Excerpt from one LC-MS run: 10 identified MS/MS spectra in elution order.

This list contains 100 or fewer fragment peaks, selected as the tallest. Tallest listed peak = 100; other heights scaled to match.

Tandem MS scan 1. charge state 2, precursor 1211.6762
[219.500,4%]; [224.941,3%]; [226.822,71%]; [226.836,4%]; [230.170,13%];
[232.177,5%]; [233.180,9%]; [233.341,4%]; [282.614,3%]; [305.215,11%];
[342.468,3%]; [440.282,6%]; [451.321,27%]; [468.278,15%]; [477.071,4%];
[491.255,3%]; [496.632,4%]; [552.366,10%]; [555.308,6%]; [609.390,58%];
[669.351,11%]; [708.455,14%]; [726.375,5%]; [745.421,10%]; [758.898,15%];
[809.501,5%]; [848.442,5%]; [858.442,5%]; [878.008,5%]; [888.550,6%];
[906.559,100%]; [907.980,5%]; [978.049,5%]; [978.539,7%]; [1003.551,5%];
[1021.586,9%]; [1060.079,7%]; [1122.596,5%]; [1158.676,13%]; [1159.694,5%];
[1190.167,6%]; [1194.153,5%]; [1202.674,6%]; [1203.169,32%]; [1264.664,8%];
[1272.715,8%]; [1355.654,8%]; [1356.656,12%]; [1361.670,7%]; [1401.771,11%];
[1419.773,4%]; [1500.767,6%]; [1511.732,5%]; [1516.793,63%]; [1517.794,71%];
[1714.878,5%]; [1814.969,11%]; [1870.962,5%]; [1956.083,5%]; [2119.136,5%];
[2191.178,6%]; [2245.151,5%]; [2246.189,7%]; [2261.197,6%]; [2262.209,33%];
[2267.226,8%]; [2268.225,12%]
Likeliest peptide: [+304.2071]-YSNGK[+304.2071]NEDPTVGTK[+304.2071]
Certainty: confident, 99%
Next best: n/a
Precursor mass error: +2.4 ppm
Peak assignments:
y1 +K[+304.2071]	451.321
y2 +T	552.366
y3 +G	609.390
y4 +V	708.455
y5 +T	809.501
y6 +P	906.559
y7 +D	1021.586
y9 +NE	1264.664
y13 2+	978.049
b1 +[+304.2071]-Y	468.278
b2 +S	555.308
b3 +N	669.351
b4 +G	726.375
b5 +K[+304.2071]	1158.676
b6 +N	1272.715
b7 +E	1401.771
b8 +D	1516.793
b8 2+	758.898
b10 +PT	1714.878
b12 +VG	1870.962
y6-H2O	888.550
a1	440.282
precursor-H2O 2+	1202.674
precursor-NH3 2+	1203.169
whole tag	305.215
b8 13C	1517.794

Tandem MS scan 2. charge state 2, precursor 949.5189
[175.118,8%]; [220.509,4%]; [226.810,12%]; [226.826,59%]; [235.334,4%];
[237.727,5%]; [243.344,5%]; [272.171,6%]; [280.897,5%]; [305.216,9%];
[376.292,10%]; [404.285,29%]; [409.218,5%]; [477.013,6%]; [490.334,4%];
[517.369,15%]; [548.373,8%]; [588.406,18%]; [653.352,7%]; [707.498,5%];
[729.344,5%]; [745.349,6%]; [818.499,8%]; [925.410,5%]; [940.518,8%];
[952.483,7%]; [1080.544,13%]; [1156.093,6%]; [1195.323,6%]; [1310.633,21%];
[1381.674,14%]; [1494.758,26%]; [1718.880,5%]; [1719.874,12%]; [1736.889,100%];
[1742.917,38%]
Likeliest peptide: [+304.2071]-VLATEGASSQGLAAYR
Certainty: probable, 90%
Next best: n/a
Precursor mass error: +0.1 ppm
Peak assignments:
y1 +R	175.118
y3 +AY	409.218
y9	952.483
y11 +GA	1080.544
y13 +TE	1310.633
y14 +A	1381.674
y15 +L	1494.758
b1 +[+304.2071]-V	404.285
b2 +L	517.369
b3 +A	588.406
b5 +TE	818.499
a1	376.292
precursor-H2O 2+	940.518
whole tag	305.216

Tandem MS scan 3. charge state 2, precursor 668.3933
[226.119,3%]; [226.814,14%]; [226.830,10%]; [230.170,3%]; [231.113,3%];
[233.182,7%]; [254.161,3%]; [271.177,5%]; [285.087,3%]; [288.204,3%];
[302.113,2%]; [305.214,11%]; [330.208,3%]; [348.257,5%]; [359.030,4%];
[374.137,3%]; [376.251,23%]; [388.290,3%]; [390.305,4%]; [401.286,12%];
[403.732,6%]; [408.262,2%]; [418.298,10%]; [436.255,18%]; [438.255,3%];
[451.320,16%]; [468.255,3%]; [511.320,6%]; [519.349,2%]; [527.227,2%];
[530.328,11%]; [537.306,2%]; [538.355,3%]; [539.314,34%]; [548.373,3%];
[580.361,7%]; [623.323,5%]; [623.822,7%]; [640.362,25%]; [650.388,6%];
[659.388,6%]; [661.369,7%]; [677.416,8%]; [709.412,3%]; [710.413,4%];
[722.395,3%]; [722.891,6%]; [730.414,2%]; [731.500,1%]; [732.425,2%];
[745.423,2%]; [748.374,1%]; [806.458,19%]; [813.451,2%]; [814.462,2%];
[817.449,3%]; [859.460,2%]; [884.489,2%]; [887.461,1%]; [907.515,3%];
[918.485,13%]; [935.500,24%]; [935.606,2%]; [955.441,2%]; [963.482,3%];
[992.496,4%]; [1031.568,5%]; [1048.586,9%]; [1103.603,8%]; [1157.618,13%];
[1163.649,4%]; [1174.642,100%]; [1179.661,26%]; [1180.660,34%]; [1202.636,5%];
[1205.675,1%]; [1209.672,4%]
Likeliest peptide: [+304.2071]-LTSAEELLR
Certainty: confident, 99%
Next best: n/a
Precursor mass error: -0.7 ppm
Peak assignments:
y2 +LR	288.204
y3 +L	401.286
y4 +E	530.328
y6 +AE	730.414
y7 +S	817.449
y8 +T	918.485
b1 +[+304.2071]-L	418.298
b2 +T	519.349
b4 +SA	677.416
b5 +E	806.458
b6 +E	935.500
b7 +L	1048.586
y2-NH3	271.177
a1	390.305
precursor-H2O 2+	659.388
whole tag	305.214

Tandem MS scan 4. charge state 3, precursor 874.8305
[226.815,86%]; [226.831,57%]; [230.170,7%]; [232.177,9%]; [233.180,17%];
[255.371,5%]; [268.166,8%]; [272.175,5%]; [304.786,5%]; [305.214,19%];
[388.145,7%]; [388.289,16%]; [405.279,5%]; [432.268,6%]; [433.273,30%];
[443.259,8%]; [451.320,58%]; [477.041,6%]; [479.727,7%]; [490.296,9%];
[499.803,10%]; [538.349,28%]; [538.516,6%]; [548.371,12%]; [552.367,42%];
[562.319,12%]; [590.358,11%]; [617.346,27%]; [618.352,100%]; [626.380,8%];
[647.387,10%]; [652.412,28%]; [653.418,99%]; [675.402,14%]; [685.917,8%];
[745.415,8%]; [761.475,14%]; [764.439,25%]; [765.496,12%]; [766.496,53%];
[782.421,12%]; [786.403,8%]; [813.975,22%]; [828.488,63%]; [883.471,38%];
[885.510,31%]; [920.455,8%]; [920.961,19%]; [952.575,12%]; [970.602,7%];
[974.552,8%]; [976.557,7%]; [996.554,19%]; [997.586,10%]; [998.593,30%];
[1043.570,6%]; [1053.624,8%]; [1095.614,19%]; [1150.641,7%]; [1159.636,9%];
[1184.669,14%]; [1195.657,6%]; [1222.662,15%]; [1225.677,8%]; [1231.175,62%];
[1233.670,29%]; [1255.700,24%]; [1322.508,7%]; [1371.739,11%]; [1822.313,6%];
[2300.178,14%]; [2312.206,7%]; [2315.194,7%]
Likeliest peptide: [+304.2071]-QEIGSK[+304.2071]FEVLTEDSK[+304.2071]
Certainty: confident, 99%
Next best: n/a
Precursor mass error: -1.4 ppm
Peak assignments:
y1 +K[+304.2071]	451.320
y2 +S	538.349
y4 +ED	782.421
y5 +T	883.471
y6 +L	996.554
y7 +V	1095.614
y9 +FE	1371.739
y12 2+ +GSK[+304.2071]	974.552
b1 +[+304.2071]-Q	433.273
b2 +E	562.319
b3 +I	675.402
b6 2+ +GSK[+304.2071]	626.380
b8 2+ +FE	764.439
b9 2+ +V	813.975
b12-H2O 2+	976.557
a1	405.279
whole tag	305.214

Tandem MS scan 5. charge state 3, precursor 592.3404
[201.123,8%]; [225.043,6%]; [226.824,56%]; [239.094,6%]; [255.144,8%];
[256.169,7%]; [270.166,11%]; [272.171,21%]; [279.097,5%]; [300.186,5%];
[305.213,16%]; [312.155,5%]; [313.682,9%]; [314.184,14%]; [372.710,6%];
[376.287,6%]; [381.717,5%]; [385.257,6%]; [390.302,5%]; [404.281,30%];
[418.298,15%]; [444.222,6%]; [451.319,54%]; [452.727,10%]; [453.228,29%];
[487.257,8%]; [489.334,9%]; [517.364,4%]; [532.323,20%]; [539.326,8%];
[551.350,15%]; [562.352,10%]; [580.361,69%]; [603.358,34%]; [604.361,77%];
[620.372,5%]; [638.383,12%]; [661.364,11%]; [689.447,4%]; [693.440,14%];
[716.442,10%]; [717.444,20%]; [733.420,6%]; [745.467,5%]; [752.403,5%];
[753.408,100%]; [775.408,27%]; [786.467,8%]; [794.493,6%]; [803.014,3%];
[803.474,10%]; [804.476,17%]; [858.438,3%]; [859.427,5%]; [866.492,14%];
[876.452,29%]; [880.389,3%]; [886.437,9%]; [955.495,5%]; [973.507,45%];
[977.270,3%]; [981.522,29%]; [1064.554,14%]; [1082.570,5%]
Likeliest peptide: [+304.2071]-VFSDIDTLEK[+304.2071]
Certainty: confident, 99%
Next best: n/a
Precursor mass error: -0.9 ppm
Peak assignments:
y1 +K[+304.2071]	451.319
y2 +E	580.361
y3 +L	693.440
y4 +T	794.493
b1 +[+304.2071]-V	404.281
b2 +F	551.350
b3 +S	638.383
b4 +D	753.408
b5 +I	866.492
b6 +D	981.522
b7 +T	1082.570
y2-H2O	562.352
b3-H2O	620.372
b7-H2O	1064.554
a1	376.287
whole tag	305.213
Probably co-isolated: [+304.2071]-IADLSPTNEFIPR, charge 3, m/z 593.00; its peaks: y2 272.171, y3 385.257, b2 489.334, y4 532.323, b3 604.361, y5 661.364, b4 717.444, y6 775.408, b5 804.476, y7 876.452, y8 973.507

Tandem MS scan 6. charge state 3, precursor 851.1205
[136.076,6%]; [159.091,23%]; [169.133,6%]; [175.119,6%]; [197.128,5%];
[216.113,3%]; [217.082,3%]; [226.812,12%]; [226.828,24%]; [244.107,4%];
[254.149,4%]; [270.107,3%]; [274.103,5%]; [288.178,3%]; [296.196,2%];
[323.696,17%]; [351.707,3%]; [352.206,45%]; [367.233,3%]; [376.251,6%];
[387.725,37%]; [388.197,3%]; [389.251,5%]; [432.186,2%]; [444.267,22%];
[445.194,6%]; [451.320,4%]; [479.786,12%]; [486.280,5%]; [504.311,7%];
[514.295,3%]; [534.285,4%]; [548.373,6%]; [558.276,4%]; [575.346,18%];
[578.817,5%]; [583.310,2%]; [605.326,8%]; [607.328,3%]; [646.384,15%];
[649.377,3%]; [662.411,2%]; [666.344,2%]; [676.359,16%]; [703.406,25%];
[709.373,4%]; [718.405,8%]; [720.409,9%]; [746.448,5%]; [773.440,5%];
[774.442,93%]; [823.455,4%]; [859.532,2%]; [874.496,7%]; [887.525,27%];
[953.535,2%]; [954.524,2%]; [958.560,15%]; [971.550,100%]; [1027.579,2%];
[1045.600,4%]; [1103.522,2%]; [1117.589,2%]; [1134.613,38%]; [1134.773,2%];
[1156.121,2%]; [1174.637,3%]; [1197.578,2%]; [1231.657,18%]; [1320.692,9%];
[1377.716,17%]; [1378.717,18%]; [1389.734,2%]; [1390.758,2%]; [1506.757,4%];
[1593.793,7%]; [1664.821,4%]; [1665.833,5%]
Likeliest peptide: [+304.2071]-AQAAGAIASEGWYPVVASETIR
Certainty: confident, 99%
Next best: n/a
Precursor mass error: -0.2 ppm
Peak assignments:
y1 +R	175.119
y3 +TI	389.251
y5 +SE	605.326
y6 +A	676.359
y8 +VV	874.496
y9 +P	971.550
y9 2+	486.280
y10 +Y	1134.613
y11 +W	1320.692
y12 +G	1377.716
y13 +E	1506.757
y14 +S	1593.793
y15 +A	1664.821
b1 +[+304.2071]-A	376.251
b2 +Q	504.311
b3 +A	575.346
b4 +A	646.384
b5 +G	703.406
b6 +A	774.442
b7 +I	887.525
b8 +A	958.560
b9 +S	1045.600
b10 +E	1174.637
b11 +G	1231.657
y9-H2O	953.535
y9-NH3	954.524
y10-NH3	1117.589
b9-H2O	1027.579
a6	746.448
a7	859.532
int(PV-CO)	169.133
int(PV)	197.128
int(GW-CO)	216.113
int(SE)	217.082
int(GW)	244.107
int(SEG)	274.103
int(PVV)	296.196
int(PVVA)	367.233
int(PVVASE)	583.310
imm(Y)	136.076
imm(W)	159.091
y12 13C	1378.717
y15 13C	1665.833

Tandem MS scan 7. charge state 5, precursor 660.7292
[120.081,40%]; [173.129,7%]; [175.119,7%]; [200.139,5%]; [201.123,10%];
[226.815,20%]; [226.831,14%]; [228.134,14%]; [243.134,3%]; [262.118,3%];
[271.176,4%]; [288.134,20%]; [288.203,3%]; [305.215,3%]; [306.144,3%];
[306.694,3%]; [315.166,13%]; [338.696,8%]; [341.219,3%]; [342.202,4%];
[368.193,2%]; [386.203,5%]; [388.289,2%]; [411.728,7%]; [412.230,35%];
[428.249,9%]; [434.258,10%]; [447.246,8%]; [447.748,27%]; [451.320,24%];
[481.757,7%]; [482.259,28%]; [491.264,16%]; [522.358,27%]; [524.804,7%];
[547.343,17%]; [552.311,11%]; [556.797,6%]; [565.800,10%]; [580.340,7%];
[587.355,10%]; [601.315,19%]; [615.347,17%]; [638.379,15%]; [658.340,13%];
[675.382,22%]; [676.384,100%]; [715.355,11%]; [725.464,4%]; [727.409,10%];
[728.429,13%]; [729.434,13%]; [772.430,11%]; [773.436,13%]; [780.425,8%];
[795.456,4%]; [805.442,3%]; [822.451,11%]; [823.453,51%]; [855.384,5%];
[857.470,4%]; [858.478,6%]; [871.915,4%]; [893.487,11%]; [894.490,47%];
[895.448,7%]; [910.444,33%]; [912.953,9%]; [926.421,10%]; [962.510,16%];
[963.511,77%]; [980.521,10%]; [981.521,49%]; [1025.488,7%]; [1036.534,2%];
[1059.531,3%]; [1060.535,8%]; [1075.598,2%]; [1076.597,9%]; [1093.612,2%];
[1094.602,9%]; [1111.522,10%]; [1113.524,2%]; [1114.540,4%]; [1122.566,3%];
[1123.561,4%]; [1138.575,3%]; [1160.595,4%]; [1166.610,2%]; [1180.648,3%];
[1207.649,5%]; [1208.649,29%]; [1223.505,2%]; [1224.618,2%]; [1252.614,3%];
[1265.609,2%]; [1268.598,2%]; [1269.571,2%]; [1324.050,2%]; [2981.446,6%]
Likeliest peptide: [+304.2071]-VHAISC[+57.0215]TGANLEEDVFNLVAHNHYER
Certainty: probable, 90%
Next best: n/a
Precursor mass error: -0.5 ppm
Peak assignments:
y1 +R	175.119
y6	855.384
y7 +A	926.421
y8 +V	1025.488
y9 +L	1138.575
y10 +N	1252.614
y14 2+	871.915
b2 2+ +[+304.2071]-VH	271.176
b3 2+ +A	306.694
b4 +I	725.464
b8 2+	565.800
b9 2+ +A	601.315
b10 2+ +N	658.340
b8-H2O 2+	556.797
imm(F)	120.081
whole tag	305.215
Probably co-isolated: [+304.2071]-YFLESDFGQGEILR, charge 3, m/z 660.01; its peaks: y2 288.203, b2 615.347, b3 728.429, y7 772.430, b4 857.470, b6 1059.531

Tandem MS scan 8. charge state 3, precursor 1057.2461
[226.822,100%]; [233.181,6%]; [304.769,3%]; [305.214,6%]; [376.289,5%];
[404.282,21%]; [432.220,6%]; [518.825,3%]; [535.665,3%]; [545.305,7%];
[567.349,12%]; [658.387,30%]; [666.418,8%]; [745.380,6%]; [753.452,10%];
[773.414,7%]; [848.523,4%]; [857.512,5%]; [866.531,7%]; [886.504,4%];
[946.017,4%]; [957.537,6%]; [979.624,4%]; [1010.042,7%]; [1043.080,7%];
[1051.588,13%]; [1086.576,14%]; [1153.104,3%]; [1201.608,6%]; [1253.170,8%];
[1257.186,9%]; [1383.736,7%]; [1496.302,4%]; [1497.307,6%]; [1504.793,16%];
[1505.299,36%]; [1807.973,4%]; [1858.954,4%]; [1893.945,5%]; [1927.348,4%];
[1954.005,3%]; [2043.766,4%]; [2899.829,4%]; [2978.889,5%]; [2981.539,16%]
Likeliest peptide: [+304.2071]-VYVSILGDEK[+304.2071]QQDEALDLLQER
Certainty: confident, 99%
Next best: n/a
Precursor mass error: +0.0 ppm
Peak assignments:
y3 +QER	432.220
y4 +L	545.305
y5 +L	658.387
y6 +D	773.414
y7 +L	886.504
y8 +A	957.537
y9 +E	1086.576
y10 +D	1201.608
y14 2+	1010.042
y21 2+	1383.736
b1 +[+304.2071]-V	404.282
b2 +Y	567.349
b3 +V	666.418
b4 +S	753.452
b5 +I	866.531
b6 +L	979.624
b5-H2O	848.523
a1	376.289
precursor-NH3 3+	1051.588
whole tag	305.214

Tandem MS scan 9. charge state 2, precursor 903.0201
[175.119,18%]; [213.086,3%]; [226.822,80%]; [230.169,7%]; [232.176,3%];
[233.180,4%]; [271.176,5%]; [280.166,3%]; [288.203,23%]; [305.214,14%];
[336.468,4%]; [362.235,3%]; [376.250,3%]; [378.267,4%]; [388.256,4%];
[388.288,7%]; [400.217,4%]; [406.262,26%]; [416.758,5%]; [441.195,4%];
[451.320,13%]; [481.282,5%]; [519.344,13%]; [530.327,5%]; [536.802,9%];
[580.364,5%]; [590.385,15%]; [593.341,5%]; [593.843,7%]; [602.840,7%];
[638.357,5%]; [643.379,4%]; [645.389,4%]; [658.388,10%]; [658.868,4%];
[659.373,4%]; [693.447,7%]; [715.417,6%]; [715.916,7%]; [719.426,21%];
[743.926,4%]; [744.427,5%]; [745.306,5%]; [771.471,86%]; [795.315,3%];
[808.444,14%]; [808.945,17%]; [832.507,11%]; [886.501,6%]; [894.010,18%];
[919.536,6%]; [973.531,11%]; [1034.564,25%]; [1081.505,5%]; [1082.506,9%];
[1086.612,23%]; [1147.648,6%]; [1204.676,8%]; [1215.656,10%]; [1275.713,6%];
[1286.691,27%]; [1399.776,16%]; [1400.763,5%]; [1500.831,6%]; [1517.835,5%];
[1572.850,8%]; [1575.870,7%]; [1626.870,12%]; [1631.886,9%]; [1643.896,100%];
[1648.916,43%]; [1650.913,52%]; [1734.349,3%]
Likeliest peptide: [+304.2071]-TIAELSDLGALELR
Certainty: confident, 99%
Next best: n/a
Precursor mass error: -0.6 ppm
Peak assignments:
y1 +R	175.119
y2 +L	288.203
y4 +LE	530.327
y6 +GA	658.388
y7 +L	771.471
y8 +D	886.501
y9 +S	973.531
y10 +L	1086.612
y11 +E	1215.656
y12 +A	1286.691
y13 +I	1399.776
b1 +[+304.2071]-T	406.262
b2 +I	519.344
b3 +A	590.385
b4 +E	719.426
b5 +L	832.507
b6 +S	919.536
b7 +D	1034.564
b8 +L	1147.648
b9 +G	1204.676
b10 +A	1275.713
b12 +LE	1517.835
y2-NH3	271.176
y3-NH3	400.217
a1	378.267
precursor-H2O 2+	894.010
whole tag	305.214

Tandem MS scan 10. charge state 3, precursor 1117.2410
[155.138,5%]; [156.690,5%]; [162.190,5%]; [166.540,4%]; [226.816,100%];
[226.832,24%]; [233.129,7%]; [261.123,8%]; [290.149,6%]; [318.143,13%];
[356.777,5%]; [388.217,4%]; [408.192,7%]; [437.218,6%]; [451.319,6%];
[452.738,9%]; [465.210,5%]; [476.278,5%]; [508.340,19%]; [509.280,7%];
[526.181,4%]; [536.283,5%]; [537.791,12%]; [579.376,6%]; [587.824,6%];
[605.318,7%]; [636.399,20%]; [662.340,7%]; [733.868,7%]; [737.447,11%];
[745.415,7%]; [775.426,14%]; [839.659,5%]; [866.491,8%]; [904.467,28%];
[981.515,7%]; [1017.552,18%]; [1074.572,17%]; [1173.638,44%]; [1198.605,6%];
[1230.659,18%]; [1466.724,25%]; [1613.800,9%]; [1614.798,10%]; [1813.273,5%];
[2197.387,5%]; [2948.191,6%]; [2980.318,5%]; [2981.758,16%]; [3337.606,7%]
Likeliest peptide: [+304.2071]-GNEGLELGVGPYFVFPTASEDETGAGK[+304.2071]
Certainty: confident, 99%
Next best: n/a
Precursor mass error: +0.0 ppm
Peak assignments:
y1 +K[+304.2071]	451.319
y2 +G	508.340
y3 +A	579.376
y4 +G	636.399
y5 +T	737.447
y6 +E	866.491
y7 +D	981.515
y12	1466.724
y12 2+	733.868
y13 +F	1613.800
b2 +[+304.2071]-GN	476.278
b3 +E	605.318
b4 +G	662.340
b5 +L	775.426
b6 +E	904.467
b7 +L	1017.552
b8 +G	1074.572
b9 +V	1173.638
b10 +G	1230.659
int(PY-CO)	233.129
int(PY)	261.123
int(GPY)	318.143
int(PYF)	408.192
int(GPYF)	465.210
y13 13C	1614.798

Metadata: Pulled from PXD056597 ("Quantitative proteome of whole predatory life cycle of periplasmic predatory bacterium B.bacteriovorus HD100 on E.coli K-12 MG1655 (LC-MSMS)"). The sample was prepared from Bdellovibrio bacteriovorus HD100. The sample: strain: HD100 and K-12 MG1655; material: cell pellet; genotype: wild type; medium: Ca/HEPES buffer. Proteolytic enzyme: trypsin. Analysis was carried out on Orbitrap Fusion Lumos.